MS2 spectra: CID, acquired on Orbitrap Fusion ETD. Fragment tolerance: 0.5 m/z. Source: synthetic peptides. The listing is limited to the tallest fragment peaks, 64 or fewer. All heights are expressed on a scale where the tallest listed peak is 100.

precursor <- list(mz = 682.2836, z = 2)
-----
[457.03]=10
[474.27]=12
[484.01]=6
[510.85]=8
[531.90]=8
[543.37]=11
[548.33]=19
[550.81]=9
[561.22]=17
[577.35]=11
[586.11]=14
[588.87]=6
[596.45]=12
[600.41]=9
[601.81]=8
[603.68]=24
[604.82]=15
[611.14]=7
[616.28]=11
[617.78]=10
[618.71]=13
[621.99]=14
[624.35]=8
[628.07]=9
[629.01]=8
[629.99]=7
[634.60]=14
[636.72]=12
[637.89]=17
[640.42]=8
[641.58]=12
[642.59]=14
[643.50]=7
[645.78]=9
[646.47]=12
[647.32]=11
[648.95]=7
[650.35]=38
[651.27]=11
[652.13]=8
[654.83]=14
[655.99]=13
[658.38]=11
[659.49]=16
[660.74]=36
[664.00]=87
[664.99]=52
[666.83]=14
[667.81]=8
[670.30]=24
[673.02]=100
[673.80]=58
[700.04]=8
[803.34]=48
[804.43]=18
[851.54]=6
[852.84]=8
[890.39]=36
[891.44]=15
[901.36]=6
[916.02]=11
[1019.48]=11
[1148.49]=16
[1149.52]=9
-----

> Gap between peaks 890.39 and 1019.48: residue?
The gap comes to 129.09. The residue that fits is glutamate (E), residue mass 129.04.

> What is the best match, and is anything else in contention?
1. SQEESPEGDTER	0.99

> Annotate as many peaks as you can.
p-H2O^2: 673.02
y7: 803.34
y8: 890.39
y7+i: 804.43
b5: 561.22
y10: 1148.49
y8+i: 891.44
b4: 474.27
b6: 658.38
y5: 577.35
y9: 1019.48
b4-NH3: 457.03
y10+i: 1149.52

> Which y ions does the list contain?
y5, y7, y8, y9 and y10.

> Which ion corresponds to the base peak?
m/z 673.02 represents p-H2O^2, namely the whole peptide after loss of water.

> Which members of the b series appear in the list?
b4, b5 and b6.